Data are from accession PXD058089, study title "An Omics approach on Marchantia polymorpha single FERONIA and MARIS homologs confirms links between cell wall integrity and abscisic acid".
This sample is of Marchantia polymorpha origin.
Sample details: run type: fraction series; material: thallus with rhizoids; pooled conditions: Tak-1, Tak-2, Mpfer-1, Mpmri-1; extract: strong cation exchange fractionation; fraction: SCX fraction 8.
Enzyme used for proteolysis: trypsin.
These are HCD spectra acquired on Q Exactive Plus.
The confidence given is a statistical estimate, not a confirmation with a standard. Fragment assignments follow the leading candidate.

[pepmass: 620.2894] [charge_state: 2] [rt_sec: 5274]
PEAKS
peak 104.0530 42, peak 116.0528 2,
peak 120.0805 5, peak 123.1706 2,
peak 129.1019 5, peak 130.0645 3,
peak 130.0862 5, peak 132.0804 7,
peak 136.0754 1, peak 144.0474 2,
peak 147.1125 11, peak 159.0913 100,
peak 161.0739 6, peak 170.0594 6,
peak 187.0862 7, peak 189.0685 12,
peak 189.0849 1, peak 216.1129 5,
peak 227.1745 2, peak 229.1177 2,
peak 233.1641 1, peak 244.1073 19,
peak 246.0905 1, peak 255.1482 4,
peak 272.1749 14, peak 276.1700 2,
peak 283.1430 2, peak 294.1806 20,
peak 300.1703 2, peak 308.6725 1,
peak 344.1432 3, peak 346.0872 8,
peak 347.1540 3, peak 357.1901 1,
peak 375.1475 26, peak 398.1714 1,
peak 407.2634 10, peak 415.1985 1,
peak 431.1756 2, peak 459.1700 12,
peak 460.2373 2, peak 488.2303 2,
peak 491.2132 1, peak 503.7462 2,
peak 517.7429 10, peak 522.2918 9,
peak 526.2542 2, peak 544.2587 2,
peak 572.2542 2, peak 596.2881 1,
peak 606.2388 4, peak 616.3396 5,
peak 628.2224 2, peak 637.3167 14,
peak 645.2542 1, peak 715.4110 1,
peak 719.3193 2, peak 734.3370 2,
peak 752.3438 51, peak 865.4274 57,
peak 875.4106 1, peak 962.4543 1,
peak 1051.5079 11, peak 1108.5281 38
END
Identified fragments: 147.1125 is y_1 +K; 294.1806 is y_2 +F; 407.2634 is y_3 +L; 522.2918 is y_4 +D; 637.3167 is y_5 +D; 752.3438 is y_6 +D; 865.4274 is y_7 +I; 1051.5079 is y_8 +W; 526.2542 is y_8^2; 1108.5281 is y_9 +G; 189.0685 is b_2 +MG; 375.1475 is b_3 +W; 488.2303 is b_4 +I; 129.1019 is y_1-18; 130.0862 is y_1-17; 276.1700 is y_2-18; 734.3370 is y_6-18; 517.7429 is y_8-17^2; 161.0739 is a_2; 347.1540 is a_3; 460.2373 is a_4; 216.1129 is internal GW-28; 229.1177 is internal ID; 244.1073 is internal GW; 272.1749 is internal WI-28; 300.1703 is internal WI; 344.1432 is internal IDD; 346.0872 is internal DDD; 357.1901 is internal GWI; 415.1985 is internal WID; 459.1700 is internal IDDD; 491.2132 is internal DDLF; 104.0530 is Imm-M; 120.0805 is Imm-F; 159.0913 is Imm-W
What it could be:
1. MGWIDDDLFK: almost certain
Modifications: none
Formula: C57H82N12O17S
Calculated mass: 1238.5642 Da
Explained intensity: 88%
Bonds covered: 9 of 9
From protein: 3-dehydroquinate synthase (AXG93_4324s1570, A0A176W020)
Precursor neutral mass: 1238.564 Da
Order not shown by the fragments: none